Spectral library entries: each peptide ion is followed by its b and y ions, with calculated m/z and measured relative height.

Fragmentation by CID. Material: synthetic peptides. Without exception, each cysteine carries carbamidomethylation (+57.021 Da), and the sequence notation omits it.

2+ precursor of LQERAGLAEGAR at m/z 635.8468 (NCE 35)
242.150; 0.11 (b2)
246.156; 0.02 (y2)
303.178; 0.65 (y3)
371.193; 0.05 (b3)
432.220; 0.08 (y4)
450.754; 0.60 (y9++)
503.257; 0.21 (y5)
513.272; 0.05 (b10++)
515.275; 0.12 (y10++)
527.294; 0.18 (b4)
548.791; 0.01 (b11++)
579.305; 0.11 (y11++)
598.331; 0.09 (b5)
616.341; 0.09 (y6)
655.352; 0.10 (b6)
673.363; 0.38 (y7)
744.400; 0.54 (y8)
768.436; 0.11 (b7)
839.473; 0.26 (b8)
968.516; 1.00 (b9)
1025.537; 0.08 (b10)
1029.544; 0.02 (y10)
1096.575; 0.36 (b11)

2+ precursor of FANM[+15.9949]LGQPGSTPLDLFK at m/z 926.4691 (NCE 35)
294.181; 0.01 (y2)
407.265; 0.02 (y3)
480.191; 0.02 (b4)
522.292; 0.02 (y4)
593.275; 0.04 (b5)
650.297; 0.02 (b6)
732.429; 0.19 (y6)
760.395; 0.05 (y14++)
778.355; 0.22 (b7)
817.416; 0.05 (y15++)
833.477; 0.08 (y7)
977.530; 0.03 (y9)
1019.461; 0.03 (b10)
1074.583; 1.00 (y10)
1120.509; 0.06 (b11)
1202.642; 0.03 (y11)
1259.663; 0.17 (y12)
1372.747; 0.04 (y13)
1445.673; 0.02 (b14)
1558.757; 0.02 (b15)

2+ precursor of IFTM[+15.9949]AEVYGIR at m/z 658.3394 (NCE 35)
261.160; 0.07 (b2)
288.203; 0.02 (y2)
345.224; 0.23 (y3)
362.207; 0.07 (b3)
508.288; 0.35 (y4)
509.243; 0.14 (b4)
528.263; 1.00 (y9++)
580.280; 0.09 (b5)
601.797; 0.19 (y10++)
607.356; 0.19 (y5)
709.323; 0.09 (b6)
736.399; 0.26 (y6)
807.436; 0.33 (y7)
808.391; 0.30 (b7)
954.471; 0.19 (y8)
971.454; 0.14 (b8)
1028.476; 0.05 (b9)
1055.519; 0.49 (y9)
1141.560; 0.12 (b10)

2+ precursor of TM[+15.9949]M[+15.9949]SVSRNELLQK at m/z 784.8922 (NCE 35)
501.340; 0.50 (y4)
591.268; 0.50 (b10++)
669.258; 0.50 (b6)
744.425; 1.00 (y6)
1068.445; 0.50 (b9)
1181.529; 0.50 (b10)
1294.613; 0.75 (b11)

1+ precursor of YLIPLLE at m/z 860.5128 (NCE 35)
261.145; 0.04 (y2)
374.229; 0.01 (y3)
390.239; 0.01 (b3)
471.281; 1.00 (y4)
487.292; 0.04 (b4)
584.365; 0.07 (y5)
600.376; 0.15 (b5)
713.460; 0.46 (b6)

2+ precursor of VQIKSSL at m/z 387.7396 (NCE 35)
132.102; 0.02 (y1)
228.134; 0.46 (b2)
322.192; 0.02 (b6++)
338.205; 0.07 (y6++)
341.218; 0.06 (b3)
434.261; 0.12 (y4)
547.345; 1.00 (y5)
643.377; 0.04 (b6)
675.404; 0.06 (y6)

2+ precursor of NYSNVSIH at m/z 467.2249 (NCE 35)
156.077; 0.02 (y1)
269.161; 0.01 (y2)
278.114; 0.35 (b2)
356.193; 0.15 (y3)
365.146; 0.03 (b3)
410.203; 0.12 (y7++)
455.261; 0.05 (y4)
569.304; 0.13 (y5)
578.257; 0.07 (b5)
656.336; 1.00 (y6)
819.400; 0.01 (y7)

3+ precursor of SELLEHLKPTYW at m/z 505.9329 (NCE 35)
205.097; 0.09 (y1)
217.082; 0.21 (b2)
330.166; 0.05 (b3)
368.160; 0.01 (y2)
443.250; 0.01 (b4)
472.753; 0.02 (y7++)
475.769; 0.01 (b8++)
537.274; 0.04 (y8++)
566.261; 0.02 (y4)
574.819; 0.01 (b10++)
593.816; 0.16 (y9++)
650.358; 1.00 (y10++)
656.351; 0.28 (b11++)
694.356; 0.04 (y5)
714.880; 0.05 (y11++)
807.440; 0.01 (y6)
822.436; 0.01 (b7)

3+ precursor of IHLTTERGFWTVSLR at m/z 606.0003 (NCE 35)
251.150; 0.14 (b2)
364.234; 0.06 (b3)
528.285; 0.02 (b9++)
561.314; 0.02 (y9++)
575.351; 0.03 (y5)
621.325; 0.01 (b10++)
676.359; 0.05 (y11++)
726.883; 0.31 (y12++)
761.430; 0.02 (y6)
783.425; 1.00 (y13++)
851.955; 0.02 (y14++)

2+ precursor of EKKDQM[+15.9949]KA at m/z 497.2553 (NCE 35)
218.150; 0.02 (y2)
251.137; 0.02 (b4++)
258.145; 0.10 (b2)
315.166; 0.02 (b5++)
365.185; 0.01 (y3)
368.687; 0.04 (y6++)
386.240; 0.02 (b3)
388.684; 0.06 (b6++)
432.734; 0.04 (y7++)
452.731; 1.00 (b7++)
736.366; 0.22 (y6)
776.361; 0.16 (b6)
864.461; 0.62 (y7)

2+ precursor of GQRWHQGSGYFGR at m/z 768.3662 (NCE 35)
232.140; 0.06 (y2)
342.188; 0.47 (b3)
343.666; 0.06 (y6++)
379.209; 0.12 (y3)
397.196; 0.03 (b6++)
469.223; 0.03 (b8++)
497.734; 0.09 (b9++)
504.736; 0.15 (y9++)
528.268; 0.21 (b4)
542.272; 0.06 (y4)
579.265; 0.32 (b10++)
597.776; 0.06 (y10++)
599.294; 0.21 (y5)
652.800; 0.18 (b11++)
665.327; 0.68 (b5)
675.826; 0.35 (y11++)
681.310; 0.24 (b12++)
686.326; 0.26 (y6)
739.855; 0.18 (y12++)
743.347; 1.00 (y7)
793.385; 0.47 (b6)
850.407; 0.15 (b7)
871.406; 0.65 (y8)
937.439; 0.06 (b8)
994.460; 0.09 (b9)
1008.465; 0.88 (y9)
1157.524; 0.26 (b10)
1194.544; 1.00 (y10)
1304.592; 0.06 (b11)
1361.613; 0.32 (b12)

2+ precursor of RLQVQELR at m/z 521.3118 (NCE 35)
175.119; 0.12 (y1)
270.192; 0.02 (b2)
288.203; 0.96 (y2)
377.714; 0.02 (b6++)
398.251; 0.04 (b3)
417.246; 0.01 (y3)
497.319; 0.06 (b4)
545.304; 0.02 (y4)
625.378; 0.08 (b5)
644.373; 0.03 (y5)
754.421; 1.00 (b6)
772.431; 0.05 (y6)
867.505; 0.15 (b7)
885.515; 0.10 (y7)